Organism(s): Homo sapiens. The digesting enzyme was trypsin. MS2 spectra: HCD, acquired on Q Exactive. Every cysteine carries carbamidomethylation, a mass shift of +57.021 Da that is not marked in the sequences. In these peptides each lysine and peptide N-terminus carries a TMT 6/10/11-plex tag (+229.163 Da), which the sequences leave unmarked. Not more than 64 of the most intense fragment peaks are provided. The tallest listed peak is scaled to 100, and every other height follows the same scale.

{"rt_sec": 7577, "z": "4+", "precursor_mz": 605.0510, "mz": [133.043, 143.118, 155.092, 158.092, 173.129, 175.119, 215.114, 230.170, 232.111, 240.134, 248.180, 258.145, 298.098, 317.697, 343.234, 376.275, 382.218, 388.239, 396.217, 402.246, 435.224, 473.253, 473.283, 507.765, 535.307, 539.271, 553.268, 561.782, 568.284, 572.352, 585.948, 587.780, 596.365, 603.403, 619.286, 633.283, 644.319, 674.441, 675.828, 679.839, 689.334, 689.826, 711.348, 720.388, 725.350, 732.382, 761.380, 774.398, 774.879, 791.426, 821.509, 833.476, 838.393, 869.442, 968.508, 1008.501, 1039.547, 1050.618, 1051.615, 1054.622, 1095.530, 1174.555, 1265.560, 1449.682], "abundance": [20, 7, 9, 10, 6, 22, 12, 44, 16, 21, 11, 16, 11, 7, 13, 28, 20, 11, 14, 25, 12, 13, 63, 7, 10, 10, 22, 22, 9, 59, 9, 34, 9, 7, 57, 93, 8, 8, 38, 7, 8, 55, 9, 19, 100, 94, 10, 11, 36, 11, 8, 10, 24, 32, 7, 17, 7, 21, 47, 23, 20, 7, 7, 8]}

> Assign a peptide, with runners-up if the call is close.
FREEPGCCIAVHCVAGLGR (confidence 0.99)

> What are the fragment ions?
mz,ion
725.35,b10++
732.38,y7
633.28,b8++
473.28,y5
572.35,y6
689.83,b9++
230.17,cleaved tag
774.88,b11++
869.44,y8
402.25,y4
175.12,y1
553.27,b7++
133.04,imm. C(cam)
396.22,b4++
473.25,b6++
215.11,y2-NH3
435.22,y8++
298.10,internal-HC
774.40,b4-NH3
791.43,b4
158.09,y1-NH3
1449.68,b10
1265.56,b8
968.51,y9
1039.55,y10

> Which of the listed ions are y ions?
y1, y4, y5, y6, y7, y8, y9 and y10.

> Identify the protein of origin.
Protein tyrosine phosphatase type IVA 1 (PTP4A1, Q93096), residues 92 to 110.